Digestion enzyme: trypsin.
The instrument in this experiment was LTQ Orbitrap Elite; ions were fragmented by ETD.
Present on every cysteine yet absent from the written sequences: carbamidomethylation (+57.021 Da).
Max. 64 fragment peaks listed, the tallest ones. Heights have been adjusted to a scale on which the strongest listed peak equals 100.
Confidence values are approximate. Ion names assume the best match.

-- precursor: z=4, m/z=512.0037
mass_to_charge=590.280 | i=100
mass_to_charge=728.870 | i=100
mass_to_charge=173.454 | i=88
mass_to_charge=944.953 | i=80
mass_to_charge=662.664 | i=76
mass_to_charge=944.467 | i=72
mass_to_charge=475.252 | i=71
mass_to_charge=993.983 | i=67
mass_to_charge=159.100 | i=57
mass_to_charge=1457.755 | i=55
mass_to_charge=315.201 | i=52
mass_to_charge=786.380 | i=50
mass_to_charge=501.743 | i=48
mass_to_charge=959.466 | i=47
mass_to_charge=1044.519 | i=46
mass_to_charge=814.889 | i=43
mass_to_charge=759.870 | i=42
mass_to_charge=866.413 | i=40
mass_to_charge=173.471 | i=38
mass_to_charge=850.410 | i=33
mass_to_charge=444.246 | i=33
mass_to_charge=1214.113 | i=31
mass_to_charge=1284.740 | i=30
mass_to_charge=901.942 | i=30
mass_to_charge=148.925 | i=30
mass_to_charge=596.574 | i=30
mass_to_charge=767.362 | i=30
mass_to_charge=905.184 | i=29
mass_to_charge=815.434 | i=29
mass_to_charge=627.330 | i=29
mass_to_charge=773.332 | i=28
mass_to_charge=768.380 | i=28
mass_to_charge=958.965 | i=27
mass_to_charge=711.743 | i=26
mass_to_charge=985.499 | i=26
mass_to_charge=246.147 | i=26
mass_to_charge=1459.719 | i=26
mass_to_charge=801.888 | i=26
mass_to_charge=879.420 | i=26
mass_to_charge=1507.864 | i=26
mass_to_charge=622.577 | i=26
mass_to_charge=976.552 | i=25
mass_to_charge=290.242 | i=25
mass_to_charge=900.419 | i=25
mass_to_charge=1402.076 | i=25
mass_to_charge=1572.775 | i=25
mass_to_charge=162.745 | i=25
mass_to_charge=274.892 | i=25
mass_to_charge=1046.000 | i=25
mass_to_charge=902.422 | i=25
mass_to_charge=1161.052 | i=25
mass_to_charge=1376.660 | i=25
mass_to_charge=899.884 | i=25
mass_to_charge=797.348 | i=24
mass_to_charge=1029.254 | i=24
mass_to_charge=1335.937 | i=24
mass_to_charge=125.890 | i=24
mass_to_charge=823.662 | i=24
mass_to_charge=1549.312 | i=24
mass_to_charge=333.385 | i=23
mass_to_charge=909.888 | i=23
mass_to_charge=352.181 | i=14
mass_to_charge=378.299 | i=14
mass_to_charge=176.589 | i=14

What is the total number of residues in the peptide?
Residues: 18.

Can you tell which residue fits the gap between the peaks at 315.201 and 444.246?
Gap 129.045: glutamate (E), residue mass 129.043.

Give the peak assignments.
159.100 [z1], 315.201 [z2], 444.246 [z3], 352.181 [z6++], 501.743 [z9++], 728.870 [z13++], 786.380 [z14++], 850.410 [z15++], 246.147 [c2], 475.252 [c4], 590.280 [c5], 815.434 [c7], 1044.519 [c9], 801.888 [c15++], 866.413 [c16++], 944.467 [c17++], 1572.775 [z14+H]

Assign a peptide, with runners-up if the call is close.
LDTQDKPTQDPSSATERR
P(correct): 0.99
Could also be: none close

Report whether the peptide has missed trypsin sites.
The peptide has 1, after R17.

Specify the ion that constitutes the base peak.
The ion observed at m/z 590.280 is c5. It represents the first 5 residues (LDTQD), charge 1+.

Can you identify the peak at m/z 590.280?
At m/z 590.280 the ion is c5, which denotes the first 5 residues (LDTQD), charge 1+.